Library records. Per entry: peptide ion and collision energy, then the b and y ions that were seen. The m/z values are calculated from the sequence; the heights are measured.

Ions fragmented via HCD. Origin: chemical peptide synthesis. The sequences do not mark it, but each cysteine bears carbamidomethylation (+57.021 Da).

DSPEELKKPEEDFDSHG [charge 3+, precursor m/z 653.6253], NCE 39
203.066	21	b2
213.098	100	y2
300.130	68	y3
415.157	26	y4
429.162	4	b4
516.699	14	y9++
558.204	4	b5
562.226	25	y5
580.746	9	y10++
644.794	5	y11++
677.253	21	y6
701.336	5	y12++
765.857	3	y13++
806.295	20	y7
830.373	7	b14++
935.338	13	y8
1032.391	82	y9
1160.485	12	y10

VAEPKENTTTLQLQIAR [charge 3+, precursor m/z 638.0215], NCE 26
171.113	38	b2
175.119	8	y1
246.156	8	y2
300.155	31	b3
359.240	23	y3
421.266	8	y7++
487.299	62	y4
536.269	8	b10++
600.383	85	y5
728.441	100	y6
806.954	31	y14++
841.525	23	y7
871.476	23	y15++
942.573	31	y8
970.484	8	b9
1071.532	15	b10

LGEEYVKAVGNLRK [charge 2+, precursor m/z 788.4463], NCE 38
147.113	15	y1
171.113	27	b2
300.155	32	b3
379.238	4	y7++
416.298	3	y3
429.198	21	b4
443.285	8	y8++
492.819	3	y9++
587.362	21	y5
592.261	6	b5
686.431	26	y6
757.468	100	y7
885.563	75	y8
984.631	39	y9
1147.695	20	y10
1276.737	4	y11

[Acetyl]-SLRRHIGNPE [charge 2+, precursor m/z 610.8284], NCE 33
148.060	2	y1
245.113	100	y2
346.701	6	b5++
359.156	5	y3
399.235	6	b3
403.243	5	b6++
416.178	2	y4
431.754	11	b7++
488.775	42	b8++
489.765	6	y8++
537.302	13	b9++
546.307	56	y9++
555.336	10	b4
666.321	10	y6
692.395	2	b5
822.422	7	y7
862.501	4	b7
976.544	1	b8

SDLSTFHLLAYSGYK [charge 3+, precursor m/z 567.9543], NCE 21
203.066	29	b2
316.150	11	b3
403.182	3	b4
454.230	2	y4
526.282	5	y9++
599.816	7	y10++
617.293	3	y5
650.340	24	y11++
688.330	8	y6
693.856	85	y12++
750.398	100	y13++
801.414	4	y7
807.912	12	y14++
901.441	1	b8
914.498	2	y8

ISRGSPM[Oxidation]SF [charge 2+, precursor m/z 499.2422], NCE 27
166.086	40	y1
201.123	2	b2
253.118	88	y2
299.669	16	b6++
357.224	5	b3
373.187	49	b7++
400.154	8	y3
414.246	2	b4
416.703	40	b8++
497.206	21	y4
501.278	49	b5
598.331	2	b6
745.366	100	b7
797.361	3	y7
832.398	28	b8
884.393	10	y8

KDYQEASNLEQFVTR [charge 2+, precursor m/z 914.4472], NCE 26
175.119	21	y1
244.129	27	b2
276.167	37	y2
375.235	24	y3
407.193	21	b3
522.303	31	y4
535.251	14	b4
650.362	44	y5
664.294	43	b5
735.331	39	b6
779.405	45	y6
792.886	11	y13++
822.363	20	b7
850.400	4	y14++
892.489	35	y7
936.406	17	b8
1006.532	43	y8
1049.490	19	b9
1093.564	100	y9
1164.601	92	y10
1178.532	14	b10
1293.643	67	y11
1306.591	12	b11
1421.702	24	y12
1453.659	5	b12
1552.728	8	b13
1584.765	14	y13
1653.776	4	b14
1699.792	10	y14

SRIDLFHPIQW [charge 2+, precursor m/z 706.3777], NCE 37
205.097	9	y1
244.140	6	b2
333.156	14	y2
357.224	3	b3
435.235	68	b7++
472.251	40	b4
483.761	16	b8++
540.303	12	b9++
543.293	9	y4
585.336	25	b5
604.333	5	b10++
732.404	100	b6
869.463	90	b7
966.516	3	b8
1079.600	4	b9

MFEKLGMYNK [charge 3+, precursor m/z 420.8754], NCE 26
147.113	13	y1
261.156	16	y2
279.116	4	b2
424.219	14	y3
427.234	22	y7++
491.755	17	y8++
555.260	6	y4
565.289	100	y9++
612.281	41	y5
706.359	4	b6
725.365	44	y6
853.460	27	y7
982.503	5	y8

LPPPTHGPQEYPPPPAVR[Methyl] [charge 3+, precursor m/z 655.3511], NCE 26
189.135	1	y1
211.144	15	b2
277.176	3	y5++
325.703	7	y6++
374.229	54	y7++
455.761	2	y8++
463.248	1	b9++
527.769	12	b10++
553.346	7	y5
609.301	15	b11++
643.356	1	b6
650.398	27	y6
657.828	4	b12++
747.451	45	y7
780.402	1	y14++
828.928	5	y15++
877.455	100	y16++
910.515	3	y8
925.981	4	y17++
1039.557	1	y9
1054.532	4	b10
1217.595	18	b11

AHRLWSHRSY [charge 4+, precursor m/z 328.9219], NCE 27
182.081	7	y1
183.106	4	b3++
209.103	9	b2
269.113	5	y2
281.640	7	y4++
332.688	3	b5++
348.858	7	b8+++
365.204	3	b3
368.861	15	y8+++
376.204	3	b6++
377.869	4	b9+++
414.548	100	y9+++
418.196	2	y6++
425.214	20	y3
478.288	2	b4
552.789	11	y8++
562.273	20	y4
649.305	20	y5
664.368	2	b5
835.385	3	y6

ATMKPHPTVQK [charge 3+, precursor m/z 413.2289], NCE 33
147.113	30	y1
173.092	24	b2
275.171	19	y2
286.674	51	y5++
333.673	3	b6++
355.203	11	y6++
374.240	16	y3
403.730	25	y7++
432.228	2	b4
432.723	10	b8++
467.777	20	y8++
475.287	28	y4
482.258	3	b9++
533.297	12	y9++
572.340	100	y5
583.821	7	y10++
666.339	28	b6
709.399	11	y6
806.452	59	y7
934.547	5	y8
963.508	2	b9

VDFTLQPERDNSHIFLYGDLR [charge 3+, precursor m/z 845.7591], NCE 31
175.119	10	y1
215.103	11	b2
288.203	100	y2
362.171	6	b3
460.251	5	y4
463.219	8	b4
567.309	3	y9++
576.303	5	b5
623.315	13	y5
701.833	2	b12++
704.361	2	b6
725.360	2	y12++
736.399	16	y6
770.363	17	b13++
803.410	4	y13++
826.905	8	b14++
883.467	54	y7
900.439	6	b15++
916.458	54	y15++
956.981	3	b16++
980.487	16	y16++
996.551	21	y8
1037.029	18	y17++
1038.513	1	b17++
1087.553	13	y18++
1124.537	3	b19++
1133.610	3	y9
1161.087	9	y19++
1201.585	4	b10
1218.601	10	y20++
1220.642	2	y10
1315.628	2	b11
1334.685	3	y11
1402.660	14	b12
1449.712	1	y12
1539.719	3	b13

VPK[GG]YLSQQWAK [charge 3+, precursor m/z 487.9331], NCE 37
147.113	83	y1
197.128	19	b2
218.150	88	y2
301.668	2	b4++
374.193	2	y6++
401.727	1	b6++
404.229	100	y3
439.266	45	b3
532.288	46	y4
602.330	45	b4
633.336	2	y9++
660.346	26	y5
681.862	9	y10++
715.414	21	b5
747.378	68	y6
802.446	6	b6
860.462	23	y7
930.504	3	b7
1023.526	27	y8
1058.563	2	b8